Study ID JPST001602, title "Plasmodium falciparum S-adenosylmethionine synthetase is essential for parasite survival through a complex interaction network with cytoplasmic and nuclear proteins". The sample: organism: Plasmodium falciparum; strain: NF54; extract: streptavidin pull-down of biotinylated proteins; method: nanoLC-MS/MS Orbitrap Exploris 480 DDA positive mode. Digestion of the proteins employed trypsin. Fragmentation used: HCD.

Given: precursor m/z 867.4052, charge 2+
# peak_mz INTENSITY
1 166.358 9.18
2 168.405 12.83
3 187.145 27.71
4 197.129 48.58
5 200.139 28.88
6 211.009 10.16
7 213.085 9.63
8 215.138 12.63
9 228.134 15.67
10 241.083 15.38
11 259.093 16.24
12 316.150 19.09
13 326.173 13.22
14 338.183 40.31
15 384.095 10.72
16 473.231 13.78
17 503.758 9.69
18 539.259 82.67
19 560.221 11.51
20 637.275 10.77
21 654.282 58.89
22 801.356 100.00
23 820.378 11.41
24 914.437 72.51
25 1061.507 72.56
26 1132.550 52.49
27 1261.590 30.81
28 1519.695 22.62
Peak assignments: 187.145 a2; 197.129 b2-18; 215.138 b2; 241.083 int. EE-18; 259.093 int. EE; 326.173 b3-18; 338.183 y2; 473.231 b4; 539.259 y4; 654.282 y5; 801.356 y6; 820.378 b7; 914.437 y7; 1061.507 y8; 1132.550 y9; 1261.590 y10; 1519.695 y12
Rank 1: LTEEEAFLFN[Deamidated]SNYR
Estimated confidence: leaning
Other contenders: LTEEEAFLFNSN[Deamidated]YR (doubtful)
Measured neutral mass: 1732.796 Da